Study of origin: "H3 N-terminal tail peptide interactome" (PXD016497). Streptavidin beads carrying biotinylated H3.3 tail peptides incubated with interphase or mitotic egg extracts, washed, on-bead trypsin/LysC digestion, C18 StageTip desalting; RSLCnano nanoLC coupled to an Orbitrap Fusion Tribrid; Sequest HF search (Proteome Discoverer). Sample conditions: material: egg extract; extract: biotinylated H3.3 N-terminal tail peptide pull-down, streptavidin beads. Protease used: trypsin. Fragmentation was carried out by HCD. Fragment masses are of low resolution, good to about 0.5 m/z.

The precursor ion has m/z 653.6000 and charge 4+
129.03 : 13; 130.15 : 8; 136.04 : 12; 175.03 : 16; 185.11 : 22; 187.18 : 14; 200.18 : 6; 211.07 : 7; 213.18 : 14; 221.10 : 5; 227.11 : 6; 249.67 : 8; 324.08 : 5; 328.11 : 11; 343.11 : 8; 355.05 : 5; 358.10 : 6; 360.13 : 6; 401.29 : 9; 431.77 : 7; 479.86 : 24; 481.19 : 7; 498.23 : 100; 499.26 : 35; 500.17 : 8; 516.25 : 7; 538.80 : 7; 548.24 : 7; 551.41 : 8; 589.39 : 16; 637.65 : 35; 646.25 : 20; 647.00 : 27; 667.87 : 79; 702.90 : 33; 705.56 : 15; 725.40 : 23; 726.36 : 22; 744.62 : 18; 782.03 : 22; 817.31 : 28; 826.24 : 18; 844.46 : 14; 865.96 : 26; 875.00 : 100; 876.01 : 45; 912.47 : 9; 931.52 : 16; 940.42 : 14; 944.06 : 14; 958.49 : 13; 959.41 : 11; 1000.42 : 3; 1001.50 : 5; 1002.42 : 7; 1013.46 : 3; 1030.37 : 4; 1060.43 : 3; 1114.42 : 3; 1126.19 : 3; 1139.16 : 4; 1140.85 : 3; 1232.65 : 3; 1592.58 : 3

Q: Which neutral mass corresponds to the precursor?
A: Multiplying (m/z − 1.00728) by 4 gives a neutral mass of 2610.371 Da.

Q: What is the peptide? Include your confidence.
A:
#1 RM[Oxidation]EDALDNYVIRGVTHNIPLLR [near certain]

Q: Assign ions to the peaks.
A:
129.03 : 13 [a1]; 130.15 : 8 [n/a]; 136.04 : 12 [immonium Y]; 175.03 : 16 [y1]; 185.11 : 22 [n/a]; 187.18 : 14 [n/a]; 200.18 : 6 [n/a]; 211.07 : 7 [n/a]; 213.18 : 14 [n/a]; 221.10 : 5 [n/a]; 227.11 : 6 [n/a]; 249.67 : 8 [y4 2+]; 324.08 : 5 [n/a]; 328.11 : 11 [n/a]; 343.11 : 8 [n/a]; 355.05 : 5 [n/a]; 358.10 : 6 [n/a]; 360.13 : 6 [n/a]; 401.29 : 9 [y3]; 431.77 : 7 [y7 2+]; 479.86 : 24 [n/a]; 481.19 : 7 [n/a]; 498.23 : 100 [y4]; 499.26 : 35 [y4 M+1]; 500.17 : 8 [n/a]; 516.25 : 7 [n/a]; 538.80 : 7 [n/a]; 548.24 : 7 [b4]; 551.41 : 8 [n/a]; 589.39 : 16 [y15 3+]; 637.65 : 35 [n/a]; 646.25 : 20 [n/a]; 647.00 : 27 [n/a]; 667.87 : 79 [b17 3+]; 702.90 : 33 [n/a]; 705.56 : 15 [b18 3+]; 725.40 : 23 [y6]; 726.36 : 22 [n/a]; 744.62 : 18 [y13 2+]; 782.03 : 22 [n/a]; 817.31 : 28 [n/a]; 826.24 : 18 [y14 2+]; 844.46 : 14 [y7-H2O]; 865.96 : 26 [n/a]; 875.00 : 100 [n/a]; 876.01 : 45 [n/a]; 912.47 : 9 [n/a]; 931.52 : 16 [y16-H2O 2+]; 940.42 : 14 [y16 2+]; 944.06 : 14 [b16 2+]; 958.49 : 13 [n/a]; 959.41 : 11 [n/a]; 1000.42 : 3 [n/a]; 1001.50 : 5 [n/a]; 1002.42 : 7 [n/a]; 1013.46 : 3 [n/a]; 1030.37 : 4 [n/a]; 1060.43 : 3 [n/a]; 1114.42 : 3 [n/a]; 1126.19 : 3 [n/a]; 1139.16 : 4 [n/a]; 1140.85 : 3 [n/a]; 1232.65 : 3 [n/a]; 1592.58 : 3 [n/a]

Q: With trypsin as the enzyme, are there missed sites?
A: Missed after R1 and R12; count 2.